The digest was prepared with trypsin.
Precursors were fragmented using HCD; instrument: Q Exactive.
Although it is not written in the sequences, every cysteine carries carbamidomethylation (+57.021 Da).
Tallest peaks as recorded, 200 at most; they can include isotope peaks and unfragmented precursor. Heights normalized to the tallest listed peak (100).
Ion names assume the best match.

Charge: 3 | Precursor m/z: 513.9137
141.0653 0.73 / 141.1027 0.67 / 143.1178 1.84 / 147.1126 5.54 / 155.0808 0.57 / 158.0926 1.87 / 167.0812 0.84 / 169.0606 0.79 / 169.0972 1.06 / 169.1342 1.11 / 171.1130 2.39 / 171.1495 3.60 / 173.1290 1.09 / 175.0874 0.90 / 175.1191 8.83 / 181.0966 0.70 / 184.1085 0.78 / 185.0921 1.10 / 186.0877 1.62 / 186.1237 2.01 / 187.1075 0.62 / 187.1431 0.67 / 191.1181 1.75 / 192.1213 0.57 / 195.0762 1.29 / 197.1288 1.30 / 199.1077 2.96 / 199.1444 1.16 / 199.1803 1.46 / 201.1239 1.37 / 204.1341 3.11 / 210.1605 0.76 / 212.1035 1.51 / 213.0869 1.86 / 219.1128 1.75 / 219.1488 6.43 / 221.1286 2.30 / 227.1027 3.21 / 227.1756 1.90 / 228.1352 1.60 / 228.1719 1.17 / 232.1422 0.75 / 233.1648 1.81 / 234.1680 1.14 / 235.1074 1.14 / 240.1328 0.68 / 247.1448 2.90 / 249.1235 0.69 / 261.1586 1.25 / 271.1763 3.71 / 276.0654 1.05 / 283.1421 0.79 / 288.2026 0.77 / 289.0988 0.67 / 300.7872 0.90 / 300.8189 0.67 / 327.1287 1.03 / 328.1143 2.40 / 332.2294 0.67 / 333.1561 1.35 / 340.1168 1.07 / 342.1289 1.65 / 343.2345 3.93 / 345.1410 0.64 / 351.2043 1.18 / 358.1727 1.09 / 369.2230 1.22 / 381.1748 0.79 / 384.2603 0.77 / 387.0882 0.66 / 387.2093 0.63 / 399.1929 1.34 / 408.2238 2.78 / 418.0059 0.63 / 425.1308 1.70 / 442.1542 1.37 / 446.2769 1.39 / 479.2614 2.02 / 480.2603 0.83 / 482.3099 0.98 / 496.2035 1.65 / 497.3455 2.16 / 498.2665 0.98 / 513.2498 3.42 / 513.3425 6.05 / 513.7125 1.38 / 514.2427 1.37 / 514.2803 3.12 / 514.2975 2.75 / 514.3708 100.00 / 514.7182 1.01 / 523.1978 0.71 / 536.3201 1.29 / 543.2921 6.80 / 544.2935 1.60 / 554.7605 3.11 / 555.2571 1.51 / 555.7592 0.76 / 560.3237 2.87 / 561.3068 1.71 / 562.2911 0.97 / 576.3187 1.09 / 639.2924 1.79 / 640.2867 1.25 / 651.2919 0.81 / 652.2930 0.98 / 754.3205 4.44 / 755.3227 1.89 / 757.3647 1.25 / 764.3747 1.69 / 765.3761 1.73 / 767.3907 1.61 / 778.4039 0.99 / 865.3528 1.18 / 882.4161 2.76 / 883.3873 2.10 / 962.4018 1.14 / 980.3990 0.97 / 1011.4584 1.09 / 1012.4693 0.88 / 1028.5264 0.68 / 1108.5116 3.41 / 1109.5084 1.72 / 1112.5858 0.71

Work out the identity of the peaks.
{"147.1126": "y1", "204.1341": "y2", "351.2043": "y3", "408.2238": "y4", "479.2614": "y5", "240.1328": "y5^2", "639.2924": "y6", "754.3205": "y7", "228.1719": "b2", "446.2769": "b4", "560.3237": "b5", "186.1237": "y2-H2O", "187.1075": "y2-NH3", "865.3528": "y8-H2O", "962.4018": "y9-H2O", "210.1605": "b2-H2O", "543.2921": "b5-NH3", "283.1421": "internal ANP", "289.0988": "internal CAG", "333.1561": "internal FAN", "342.1289": "internal PED", "480.2603": "y5 isotope", "544.2935": "b5-NH3 isotope", "755.3227": "y7 isotope"}

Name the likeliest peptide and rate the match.
KVFANPEDCAGFGK
Confidence: 0.99

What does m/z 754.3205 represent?
What appears at m/z 754.3205 is y7, namely the last 7 residues (DCAGFGK), charge 1+.

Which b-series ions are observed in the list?
b2, b4 and b5.